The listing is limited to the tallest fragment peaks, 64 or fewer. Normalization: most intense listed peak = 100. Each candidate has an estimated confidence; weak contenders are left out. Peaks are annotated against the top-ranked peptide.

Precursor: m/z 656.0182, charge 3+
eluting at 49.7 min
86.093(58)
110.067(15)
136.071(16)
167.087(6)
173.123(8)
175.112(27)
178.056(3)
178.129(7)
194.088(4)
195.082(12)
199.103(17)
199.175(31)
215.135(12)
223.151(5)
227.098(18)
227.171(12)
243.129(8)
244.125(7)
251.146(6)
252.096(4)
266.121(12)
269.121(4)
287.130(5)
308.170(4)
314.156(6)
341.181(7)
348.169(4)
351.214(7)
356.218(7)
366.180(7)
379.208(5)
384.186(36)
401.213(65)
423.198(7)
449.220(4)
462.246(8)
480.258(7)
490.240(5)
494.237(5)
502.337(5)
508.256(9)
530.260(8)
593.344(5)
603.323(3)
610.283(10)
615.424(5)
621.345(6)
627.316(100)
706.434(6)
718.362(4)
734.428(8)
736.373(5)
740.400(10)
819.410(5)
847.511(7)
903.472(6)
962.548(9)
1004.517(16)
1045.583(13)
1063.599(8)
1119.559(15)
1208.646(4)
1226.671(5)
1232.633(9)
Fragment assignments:
199.175  a2
227.171  b2
287.130  y2-17
308.170  internal GHL
314.156  y5(2+)
356.218  b3
366.180  internal HLD
379.208  internal LAGH
384.186  y3-17
401.213  y3
423.198  internal GHLD
494.237  y8-17(2+)
530.260  y4
610.283  y5-17
627.316  y5
706.434  a7
734.428  b7
740.400  y6
847.511  b8
903.472  y7
962.548  b9
1004.517  y8
1045.583  b10-18
1063.599  b10
1119.559  y9
1208.646  b11-18
1226.671  b11
1232.633  y10
Putative IDs:
* IIELAGHLDTYIPEPER (prob. 99%)
PTMs: none
Formula: C89H140N22O28
Calculated monoisotopic mass: 1965.0207 Da
Share of listed intensity explained: 55%
Backbone bonds with an ion: 10 of 16
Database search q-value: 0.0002
Measured neutral mass: 1965.033 Da

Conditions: Phosphoproteomic-style LC-MS/MS runs of what is probably Klebsiella pneumoniae, with peptides enriched by hydroxy acid-modified metal oxide chromatography (HAMMOC). Runs include enriched samples, a precipitate fraction and a magA-labelled sample set, each in duplicate. enzyme=trypsin.